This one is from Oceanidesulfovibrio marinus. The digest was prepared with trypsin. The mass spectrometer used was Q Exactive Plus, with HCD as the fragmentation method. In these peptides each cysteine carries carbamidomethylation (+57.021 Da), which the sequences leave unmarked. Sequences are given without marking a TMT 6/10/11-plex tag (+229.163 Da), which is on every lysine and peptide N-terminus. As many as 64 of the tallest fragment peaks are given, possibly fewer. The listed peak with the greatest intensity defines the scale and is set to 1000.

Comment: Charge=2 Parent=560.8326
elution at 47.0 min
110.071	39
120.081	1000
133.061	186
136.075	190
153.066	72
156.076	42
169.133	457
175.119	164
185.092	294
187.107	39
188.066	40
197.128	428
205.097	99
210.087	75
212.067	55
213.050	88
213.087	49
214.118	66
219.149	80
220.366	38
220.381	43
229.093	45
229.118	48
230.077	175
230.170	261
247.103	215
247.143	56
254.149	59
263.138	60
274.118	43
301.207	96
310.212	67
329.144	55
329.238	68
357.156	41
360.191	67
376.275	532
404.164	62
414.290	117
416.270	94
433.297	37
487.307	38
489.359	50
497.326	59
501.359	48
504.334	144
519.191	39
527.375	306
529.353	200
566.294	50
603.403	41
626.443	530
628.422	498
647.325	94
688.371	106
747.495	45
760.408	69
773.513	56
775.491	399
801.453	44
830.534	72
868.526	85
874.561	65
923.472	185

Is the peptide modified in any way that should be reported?
No, none to report.

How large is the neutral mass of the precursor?
Computed: 1119.651 Da. Method: (m/z − 1.00728) × 2.

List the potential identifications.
{"VSIVFVNN": "firm, 99%"}

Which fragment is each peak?
120.081 [immonium F], 628.422 [b4], 775.491 [b5], 230.170 [whole tag], 247.103 [y2], 529.353 [b3], 133.061 [y1], 230.077 [y2-NH3], 688.371 [y6-NH3], 416.270 [b2], 329.238 [b1], 874.561 [b6], 329.144 [y3-NH3], 501.359 [a3], 229.093 [y2-H2O], 747.495 [a5]

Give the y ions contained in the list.
y1 and y2.

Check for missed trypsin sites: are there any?
No missed cleavages.

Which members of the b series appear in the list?
b1, b2, b3, b4, b5 and b6.